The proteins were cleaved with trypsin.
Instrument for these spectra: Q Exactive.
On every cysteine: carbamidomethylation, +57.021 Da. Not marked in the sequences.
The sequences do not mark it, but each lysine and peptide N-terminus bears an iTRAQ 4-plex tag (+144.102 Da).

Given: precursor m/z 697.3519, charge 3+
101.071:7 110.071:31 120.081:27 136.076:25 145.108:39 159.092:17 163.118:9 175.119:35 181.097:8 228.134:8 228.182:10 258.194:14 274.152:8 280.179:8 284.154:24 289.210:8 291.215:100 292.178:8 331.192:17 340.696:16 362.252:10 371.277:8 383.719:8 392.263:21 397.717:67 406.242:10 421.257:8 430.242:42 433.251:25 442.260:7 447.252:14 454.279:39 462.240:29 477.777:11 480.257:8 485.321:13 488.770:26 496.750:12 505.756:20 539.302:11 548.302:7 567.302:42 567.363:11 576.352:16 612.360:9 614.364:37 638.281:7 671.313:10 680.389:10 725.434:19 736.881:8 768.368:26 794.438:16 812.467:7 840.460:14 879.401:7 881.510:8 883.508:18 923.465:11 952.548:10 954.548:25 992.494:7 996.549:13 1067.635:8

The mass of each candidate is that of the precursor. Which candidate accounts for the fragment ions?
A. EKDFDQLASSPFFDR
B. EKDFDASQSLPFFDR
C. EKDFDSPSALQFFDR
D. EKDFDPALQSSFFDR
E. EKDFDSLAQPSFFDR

(E)
Matches among the b and y ions: 6 for A, 6 for B, 6 for C, 6 for D and 8 for E.

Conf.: 0.99
Interpreted peaks: 175.119: y1 | 671.313: y5 | 768.368: y6 | 274.152: b1 | 331.192: b3 2+ | 923.465: b5 | 462.240: b5 2+ | 505.756: b6 2+ | 879.401: y7-NH3 | 992.494: b6-H2O | 496.750: b6-H2O 2+ | 101.071: Q immonium | 120.081: F immonium | 145.108: cleaved tag